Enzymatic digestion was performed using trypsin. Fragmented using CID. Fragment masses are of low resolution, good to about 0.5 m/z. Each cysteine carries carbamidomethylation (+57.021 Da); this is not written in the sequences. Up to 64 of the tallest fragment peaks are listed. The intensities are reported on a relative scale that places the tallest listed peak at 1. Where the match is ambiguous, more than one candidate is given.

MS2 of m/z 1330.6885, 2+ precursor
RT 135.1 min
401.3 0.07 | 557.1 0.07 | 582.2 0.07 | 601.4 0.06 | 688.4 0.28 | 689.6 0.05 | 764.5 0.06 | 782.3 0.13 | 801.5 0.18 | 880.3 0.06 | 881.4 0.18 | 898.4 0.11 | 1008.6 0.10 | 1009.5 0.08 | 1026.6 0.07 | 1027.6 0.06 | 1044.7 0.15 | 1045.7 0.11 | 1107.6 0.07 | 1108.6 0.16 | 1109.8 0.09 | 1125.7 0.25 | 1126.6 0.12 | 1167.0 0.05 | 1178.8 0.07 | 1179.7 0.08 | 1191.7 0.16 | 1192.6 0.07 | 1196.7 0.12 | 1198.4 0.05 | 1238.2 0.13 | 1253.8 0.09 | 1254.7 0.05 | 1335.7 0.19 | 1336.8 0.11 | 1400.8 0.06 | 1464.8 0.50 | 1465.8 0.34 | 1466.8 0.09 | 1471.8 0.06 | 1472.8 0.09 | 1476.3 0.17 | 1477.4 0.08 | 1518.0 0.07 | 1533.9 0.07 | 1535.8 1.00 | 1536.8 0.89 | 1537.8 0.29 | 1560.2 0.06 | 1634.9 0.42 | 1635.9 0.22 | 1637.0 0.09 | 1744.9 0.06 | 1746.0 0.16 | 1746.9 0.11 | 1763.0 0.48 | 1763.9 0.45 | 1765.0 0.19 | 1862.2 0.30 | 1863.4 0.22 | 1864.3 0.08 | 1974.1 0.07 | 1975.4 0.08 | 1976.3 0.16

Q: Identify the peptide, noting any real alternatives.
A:
  NAQDGISLVQVAEGSM(+15.99)NEISSILIR	0.99

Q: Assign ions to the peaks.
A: 582.2 = b6-NH3, 601.4 = y5, 688.4 = y6, 689.6 = y6+i, 782.3 = b8-NH3, 801.5 = y7, 881.4 = b9-NH3, 898.4 = b9, 1008.6 = b10-H2O, 1044.7 = y9, 1045.7 = y9+i, 1107.6 = b11-H2O, 1108.6 = b11-NH3, 1109.8 = b11-NH3+i, 1125.7 = b11, 1126.6 = b11+i, 1178.8 = b12-H2O, 1179.7 = b12-NH3, 1191.7 = y10, 1192.6 = y10+i, 1196.7 = b12, 1238.2 = y23²⁺, 1335.7 = y12, 1336.8 = y12+i, 1464.8 = y13, 1465.8 = y13+i, 1518.0 = y14-H2O, 1535.8 = y14, 1536.8 = y14+i, 1634.9 = y15, 1635.9 = y15+i, 1744.9 = y16-H2O, 1746.0 = y16-NH3, 1746.9 = y16-NH3+i, 1763.0 = y16, 1763.9 = y16+i